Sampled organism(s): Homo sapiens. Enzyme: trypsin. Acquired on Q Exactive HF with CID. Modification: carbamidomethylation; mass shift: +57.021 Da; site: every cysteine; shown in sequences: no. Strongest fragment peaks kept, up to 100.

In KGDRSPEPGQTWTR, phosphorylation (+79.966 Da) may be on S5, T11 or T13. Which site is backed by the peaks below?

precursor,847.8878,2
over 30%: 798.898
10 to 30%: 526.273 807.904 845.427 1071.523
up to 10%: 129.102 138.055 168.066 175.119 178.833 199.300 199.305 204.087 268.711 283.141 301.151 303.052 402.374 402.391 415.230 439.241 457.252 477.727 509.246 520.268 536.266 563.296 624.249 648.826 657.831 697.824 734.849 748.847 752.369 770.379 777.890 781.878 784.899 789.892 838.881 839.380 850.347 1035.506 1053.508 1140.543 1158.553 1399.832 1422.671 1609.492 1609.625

y(7)+ at 845.427, b(7)+ at 850.347 and y(9)+ at 1071.523: consistent with S5, not with T11. The ions y(7)+ at 845.427, b(7)+ at 850.347 and y(9)+ at 1071.523 fit S5 and not T13. It is on S5, making the peptide KGDRS(ph)PEPGQTWTR.

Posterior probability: 99%
Assigned peaks: 175.119 is y(1)+, 563.296 is y(4)+, 845.427 is y(7)+, 1071.523 is y(9)+, 536.266 is y(9)++, 301.151 is b(3)+, 457.252 is b(4)+, 624.249 is b(5)+, 850.347 is b(7)+, 1053.508 is y(9)-H2O+, 1140.543 is y(10)-H3PO4+, 648.826 is y(11)-H3PO4++, 734.849 is y(13)-H3PO4++, 283.141 is b(3)-H2O+, 439.241 is b(4)-H2O+, 526.273 is b(5)-H3PO4+, 752.369 is b(7)-H3PO4+, 1422.671 is b(13)-H3PO4+, 798.898 is precursor-H3PO4++, 838.881 is precursor-H2O++, 839.380 is precursor-NH3++